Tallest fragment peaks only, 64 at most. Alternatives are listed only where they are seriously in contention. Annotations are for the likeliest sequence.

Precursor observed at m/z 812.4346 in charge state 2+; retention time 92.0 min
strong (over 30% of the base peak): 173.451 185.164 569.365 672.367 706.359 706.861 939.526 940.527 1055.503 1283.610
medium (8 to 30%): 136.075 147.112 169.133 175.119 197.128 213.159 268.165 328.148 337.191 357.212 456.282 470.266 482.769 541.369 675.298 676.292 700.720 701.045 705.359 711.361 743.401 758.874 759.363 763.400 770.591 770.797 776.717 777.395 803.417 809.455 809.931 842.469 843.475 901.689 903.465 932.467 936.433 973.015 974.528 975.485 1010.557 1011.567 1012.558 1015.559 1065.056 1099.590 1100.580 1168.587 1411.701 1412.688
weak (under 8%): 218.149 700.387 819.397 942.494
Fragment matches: imm Y 136.075, y1 147.112, a2 185.164, b2 213.159, y2 218.149, LKD internal 357.212, b4 456.282, a5 541.369, b5 569.365, PYEDLG internal 675.298, y12 2+ 706.359, y12 2+ 13C 706.861, y9 1055.503, y10 1168.587, y11 1283.610, y12 1411.701
Rank 1: VLKDLPYEDLGYAK
Confidence in the match: fairly high
Modified residues: none; Formula: C76H118N16O23; Observed mass: 1622.855 Da; Order taken from the database: V1-L2, P6-Y12

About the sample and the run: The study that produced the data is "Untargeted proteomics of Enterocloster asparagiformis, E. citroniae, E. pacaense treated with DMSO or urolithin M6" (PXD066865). Conditions of this sample: material: cell lysate; treatment: vehicle (DMSO); time: 4 h. Digestion enzyme: trypsin. Acquisition was done on Orbitrap Fusion.